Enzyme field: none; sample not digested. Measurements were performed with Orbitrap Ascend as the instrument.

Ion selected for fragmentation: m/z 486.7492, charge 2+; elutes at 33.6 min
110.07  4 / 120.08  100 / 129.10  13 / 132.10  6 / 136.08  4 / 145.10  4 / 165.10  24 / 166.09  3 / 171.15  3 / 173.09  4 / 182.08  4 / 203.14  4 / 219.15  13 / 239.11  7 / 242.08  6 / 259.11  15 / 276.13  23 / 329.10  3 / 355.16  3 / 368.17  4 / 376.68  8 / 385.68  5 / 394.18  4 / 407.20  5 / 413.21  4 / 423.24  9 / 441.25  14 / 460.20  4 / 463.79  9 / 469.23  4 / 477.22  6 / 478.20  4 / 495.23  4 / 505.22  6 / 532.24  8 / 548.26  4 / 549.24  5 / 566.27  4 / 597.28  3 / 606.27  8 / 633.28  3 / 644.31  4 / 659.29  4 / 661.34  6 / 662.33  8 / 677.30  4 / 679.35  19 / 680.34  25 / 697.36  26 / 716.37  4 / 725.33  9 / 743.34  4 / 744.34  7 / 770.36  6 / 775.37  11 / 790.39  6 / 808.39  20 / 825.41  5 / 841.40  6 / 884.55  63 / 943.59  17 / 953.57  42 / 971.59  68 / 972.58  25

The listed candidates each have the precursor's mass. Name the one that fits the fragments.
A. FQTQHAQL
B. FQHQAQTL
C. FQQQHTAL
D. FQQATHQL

Best fit: C

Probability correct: 99%
Annotated peaks: imm(H) (110.07) | imm(F) (120.08) | y1 (132.10) | int. TA-CO (145.10) | int. TA (173.09) | y2 (203.14) | int. HT (239.11) | b2-NH3 (259.11) | b2 (276.13) | b6-H2O++ (376.68) | b6++ (385.68) | int. QQH (394.18) | y7++ (413.21) | y4-H2O (423.24) | y4 (441.25) | int. QQHT (495.23) | y6-H2O (679.35) | y6-NH3 (680.34) | y6 (697.36) | b6 (770.36) | y7-NH3 (808.39) | y7 (825.41) | b7 (841.40)